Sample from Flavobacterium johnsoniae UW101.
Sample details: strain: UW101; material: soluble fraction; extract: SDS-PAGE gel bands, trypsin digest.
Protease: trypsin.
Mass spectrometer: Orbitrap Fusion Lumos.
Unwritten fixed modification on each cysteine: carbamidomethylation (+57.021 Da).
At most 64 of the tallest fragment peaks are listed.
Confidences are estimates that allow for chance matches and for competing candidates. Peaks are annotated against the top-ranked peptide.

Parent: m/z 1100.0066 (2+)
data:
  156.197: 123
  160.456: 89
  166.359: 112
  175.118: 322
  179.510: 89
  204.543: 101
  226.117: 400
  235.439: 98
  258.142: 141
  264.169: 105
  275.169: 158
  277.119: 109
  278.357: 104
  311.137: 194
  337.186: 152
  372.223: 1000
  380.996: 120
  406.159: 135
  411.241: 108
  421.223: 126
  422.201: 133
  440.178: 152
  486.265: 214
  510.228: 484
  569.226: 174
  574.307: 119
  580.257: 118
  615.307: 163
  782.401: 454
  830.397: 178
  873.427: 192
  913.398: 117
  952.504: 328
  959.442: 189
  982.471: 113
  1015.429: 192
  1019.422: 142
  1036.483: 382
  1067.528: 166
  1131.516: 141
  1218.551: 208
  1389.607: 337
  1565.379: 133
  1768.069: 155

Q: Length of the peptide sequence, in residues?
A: Its length is 19 residues.

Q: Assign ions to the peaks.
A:
y2 +QK 275.17
y3 +P 372.22
y4 +N 486.27
y5 +E 615.31
y7 +TN 830.40
y8 +E 959.44
y10 +TA 1131.52
y11 +S 1218.55
y13 +GN 1389.61
y2-NH3 258.14
b3-H2O 421.22
b3-NH3 422.20
a2 264.17
a3 411.24
FEE internal 406.16
YFE internal 440.18
YFEE internal 569.23

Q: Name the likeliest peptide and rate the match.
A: KYFEELGNSTAETNENPQK
Probability correct: 99%

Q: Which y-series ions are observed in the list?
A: y2, y3, y4, y5, y7, y8, y10, y11 and y13.

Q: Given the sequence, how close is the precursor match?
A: m/z (calc) = 1100.0137; error = -6.4 ppm.